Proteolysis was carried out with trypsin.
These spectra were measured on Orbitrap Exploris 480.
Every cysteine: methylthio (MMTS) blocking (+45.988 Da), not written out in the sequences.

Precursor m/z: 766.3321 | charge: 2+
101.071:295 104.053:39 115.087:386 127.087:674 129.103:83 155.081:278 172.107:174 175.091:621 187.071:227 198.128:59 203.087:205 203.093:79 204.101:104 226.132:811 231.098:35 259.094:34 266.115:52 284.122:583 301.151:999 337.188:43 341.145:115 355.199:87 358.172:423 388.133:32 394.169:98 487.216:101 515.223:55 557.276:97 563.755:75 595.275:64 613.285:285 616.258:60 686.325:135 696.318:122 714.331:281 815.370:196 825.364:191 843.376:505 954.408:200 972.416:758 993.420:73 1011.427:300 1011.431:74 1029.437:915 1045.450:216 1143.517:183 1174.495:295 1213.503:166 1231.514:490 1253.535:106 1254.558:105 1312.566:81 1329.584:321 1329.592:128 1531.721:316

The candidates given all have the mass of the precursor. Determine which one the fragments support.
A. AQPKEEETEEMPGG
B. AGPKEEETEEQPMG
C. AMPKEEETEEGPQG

(C)
For the b and y ions, the match counts are 0 for A, 0 for B and 13 for C.

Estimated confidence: near certain, 99%
Peak identities:
101.071: Imm-Q
104.053: Imm-M
127.087: int GP-CO
155.081: int GP
175.091: a2
187.071: y2-NH3
203.087: b2
204.101: y2
231.098: int ET
259.094: int EE
284.122: y3-NH3
301.151: y3
337.188: int PKE-H2O
341.145: y4-NH3
355.199: int PKE
358.172: y4
388.133: int EEE
487.216: y5
557.276: b5
613.285: int PKEEE
616.258: y6
686.325: b6
714.331: int PKEEET
815.370: b7
1045.450: b9
1174.495: b10
1213.503: b11-H2O
1231.514: b11
1312.566: y12-NH3
1329.584: y12